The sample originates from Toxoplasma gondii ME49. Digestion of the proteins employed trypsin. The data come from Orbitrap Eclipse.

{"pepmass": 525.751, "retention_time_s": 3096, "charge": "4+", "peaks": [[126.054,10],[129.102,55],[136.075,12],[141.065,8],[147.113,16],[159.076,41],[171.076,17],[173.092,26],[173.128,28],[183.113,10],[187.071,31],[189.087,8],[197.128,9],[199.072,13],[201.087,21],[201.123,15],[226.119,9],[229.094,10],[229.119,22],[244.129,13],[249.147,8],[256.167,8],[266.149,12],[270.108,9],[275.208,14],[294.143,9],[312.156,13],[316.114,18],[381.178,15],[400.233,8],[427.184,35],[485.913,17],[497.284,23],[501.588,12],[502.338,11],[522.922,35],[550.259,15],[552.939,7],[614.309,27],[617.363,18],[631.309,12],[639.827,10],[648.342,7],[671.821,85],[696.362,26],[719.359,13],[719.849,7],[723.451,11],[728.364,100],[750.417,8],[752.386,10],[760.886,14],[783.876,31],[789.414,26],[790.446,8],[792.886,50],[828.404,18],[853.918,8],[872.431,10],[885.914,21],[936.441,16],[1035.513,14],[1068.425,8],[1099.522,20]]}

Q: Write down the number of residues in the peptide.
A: The peptide has 18 residues.

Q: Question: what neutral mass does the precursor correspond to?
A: With 1.00728 as the proton mass, (m/z − 1.00728) × 4 = 2098.975 Da.

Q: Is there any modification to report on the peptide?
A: Yes, report oxidation on M11.

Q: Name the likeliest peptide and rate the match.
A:
1. ESLDAELDKYM[Oxidation]GDDNIKK (99%)

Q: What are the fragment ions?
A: 129.102 y1-H2O | 136.075 imm Y | 147.113 y1 | 159.076 DA-CO internal | 173.092 AE-CO internal | 173.128 SL-CO internal | 183.113 SL-H2O internal | 187.071 DA internal | 189.087 a2 | 199.072 b2-H2O | 201.087 AE internal | 201.123 SL internal | 229.119 LD internal | 244.129 DK internal | 275.208 y2 | 312.156 b3-H2O | 316.114 DAE internal | 427.184 b4-H2O | 485.913 y12^3+ | 502.338 y4 | 550.259 y9^2+ | 614.309 y10^2+ | 617.363 y5 | 639.827 y11-CH4SO^2+ | 671.821 y11^2+ | 696.362 y12-CH4SO^2+ | 719.359 y12-H2O^2+ | 719.849 y12-NH3^2+ | 728.364 y12^2+ | 760.886 y13-CH4SO^2+ | 783.876 y13-H2O^2+ | 789.414 y7 | 792.886 y13^2+ | 828.404 y14^2+ | 853.918 y15-CH4SO^2+ | 885.914 y15^2+ | 936.441 y8 | 1035.513 y9-CH4SO | 1099.522 y9

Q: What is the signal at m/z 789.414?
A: The ion y7 gives the peak at m/z 789.414; it corresponds to the last 7 residues (GDDNIKK), charge 1+.

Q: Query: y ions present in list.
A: y1, y2, y4, y5, y7, y8, y9, y10, y11, y12, y13, y14 and y15.